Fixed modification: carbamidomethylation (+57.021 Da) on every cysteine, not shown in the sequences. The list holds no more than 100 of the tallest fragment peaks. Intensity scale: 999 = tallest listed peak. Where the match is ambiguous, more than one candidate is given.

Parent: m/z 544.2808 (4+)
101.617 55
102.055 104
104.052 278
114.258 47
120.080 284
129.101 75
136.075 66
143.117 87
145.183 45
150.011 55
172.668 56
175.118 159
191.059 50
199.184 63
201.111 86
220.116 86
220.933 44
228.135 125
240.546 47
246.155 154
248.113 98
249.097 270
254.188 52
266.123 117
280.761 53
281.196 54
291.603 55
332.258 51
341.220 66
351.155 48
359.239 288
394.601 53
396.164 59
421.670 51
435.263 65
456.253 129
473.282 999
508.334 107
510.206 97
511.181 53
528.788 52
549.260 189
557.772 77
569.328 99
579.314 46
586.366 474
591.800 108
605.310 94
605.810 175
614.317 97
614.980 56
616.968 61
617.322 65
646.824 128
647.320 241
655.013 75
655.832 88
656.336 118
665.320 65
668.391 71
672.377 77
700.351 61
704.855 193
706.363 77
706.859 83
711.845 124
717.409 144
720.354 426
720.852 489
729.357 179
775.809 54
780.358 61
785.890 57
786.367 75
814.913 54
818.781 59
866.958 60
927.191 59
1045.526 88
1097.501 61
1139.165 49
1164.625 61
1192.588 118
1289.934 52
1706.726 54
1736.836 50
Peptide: QHFDLRPYGLTEMLNLAR - 99%
Chemical formula: C97H152N28O27S
Monoisotopic mass: 2173.1102 Da
Precursor error: -7.4 ppm
Bond coverage: 9 of 17
Observed mass: 2173.094 Da
Order not shown by the fragments: Q1-H2, F3-G9, T11-E12
Peak labels: 102.055 is Imm-E | 104.052 is Imm-M | 120.080 is Imm-F | 136.075 is Imm-Y | 175.118 is y1 | 228.135 is int LN | 246.155 is y2 | 248.113 is b2-H2O | 249.097 is b2-NH3 | 266.123 is b2 | 341.220 is int LNL | 359.239 is y3 | 396.164 is b3-NH3 | 456.253 is y4-NH3 | 473.282 is y4 | 510.206 is b4-H2O | 549.260 is b9-NH3^2 | 557.772 is b9^2 | 586.366 is y5 | 605.310 is b10-H2O^2 | 614.317 is b10^2 | 655.832 is b11-H2O^2 | 656.336 is b11-H2O^2+i | 717.409 is y6 | 720.354 is b12-H2O^2 | 720.852 is b12-NH3^2 | 729.357 is b12^2 | 786.367 is b13-NH3^2 | 1097.501 is b9-NH3

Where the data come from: Conditions of this sample: organism: Phaeodactylum tricornutum; material: cells. Proteolytic enzyme: trypsin. The instrument in this experiment was LTQ Orbitrap Velos.